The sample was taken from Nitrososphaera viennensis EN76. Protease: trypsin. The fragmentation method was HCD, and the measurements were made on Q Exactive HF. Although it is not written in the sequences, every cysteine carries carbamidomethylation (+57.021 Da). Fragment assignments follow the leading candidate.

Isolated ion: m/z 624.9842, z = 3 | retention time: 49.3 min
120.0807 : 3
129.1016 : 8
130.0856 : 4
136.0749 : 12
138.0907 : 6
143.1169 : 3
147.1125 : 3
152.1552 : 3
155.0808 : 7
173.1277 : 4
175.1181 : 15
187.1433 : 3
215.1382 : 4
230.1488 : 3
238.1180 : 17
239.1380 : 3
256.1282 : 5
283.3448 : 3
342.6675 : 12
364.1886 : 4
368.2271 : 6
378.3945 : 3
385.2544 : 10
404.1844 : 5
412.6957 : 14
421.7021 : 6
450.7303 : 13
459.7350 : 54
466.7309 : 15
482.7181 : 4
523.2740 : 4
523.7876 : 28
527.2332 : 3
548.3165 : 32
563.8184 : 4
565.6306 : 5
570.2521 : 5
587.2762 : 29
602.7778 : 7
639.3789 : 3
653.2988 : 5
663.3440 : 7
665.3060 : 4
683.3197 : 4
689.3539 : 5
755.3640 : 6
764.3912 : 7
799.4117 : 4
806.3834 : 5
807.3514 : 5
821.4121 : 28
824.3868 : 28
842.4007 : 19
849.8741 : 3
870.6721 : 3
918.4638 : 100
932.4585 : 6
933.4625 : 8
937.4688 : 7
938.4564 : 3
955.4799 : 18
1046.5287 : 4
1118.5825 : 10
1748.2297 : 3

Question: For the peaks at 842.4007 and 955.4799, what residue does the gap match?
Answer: The gap is 113.0792, which matches leucine or isoleucine (L/I), residue mass 113.0841.

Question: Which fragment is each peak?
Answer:
m/z 175.1181: y(1)
m/z 385.2544: y(3)
m/z 548.3165: y(4)
m/z 663.3440: y(5)
m/z 764.3912: y(6)
m/z 821.4121: y(7)
m/z 918.4638: y(8)
m/z 459.7350: y(8)++
m/z 1118.5825: y(10)
m/z 230.1488: b(2)
m/z 587.2762: b(6)
m/z 342.6675: b(7)++
m/z 755.3640: b(8)
m/z 842.4007: b(9)
m/z 421.7021: b(9)++
m/z 955.4799: b(10)
m/z 368.2271: y(3)-NH3
m/z 450.7303: y(8)-H2O++
m/z 570.2521: b(6)-NH3
m/z 824.3868: b(9)-H2O
m/z 412.6957: b(9)-H2O++
m/z 937.4688: b(10)-H2O
m/z 938.4564: b(10)-NH3
m/z 155.0808: internal-PG
m/z 238.1180: internal-PAS-H2O
m/z 256.1282: internal-PAS
m/z 136.0749: imm. Y

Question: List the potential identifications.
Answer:
  TKGDANPASIPGTDYPIR (prob. 99%)

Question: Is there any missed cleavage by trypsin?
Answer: The number of missed sites is 1: after K2.

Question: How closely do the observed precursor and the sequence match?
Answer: -3.7 ppm, based on a calculated m/z of 624.9865.

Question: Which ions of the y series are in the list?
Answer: y1, y3, y4, y5, y6, y7, y8 and y10.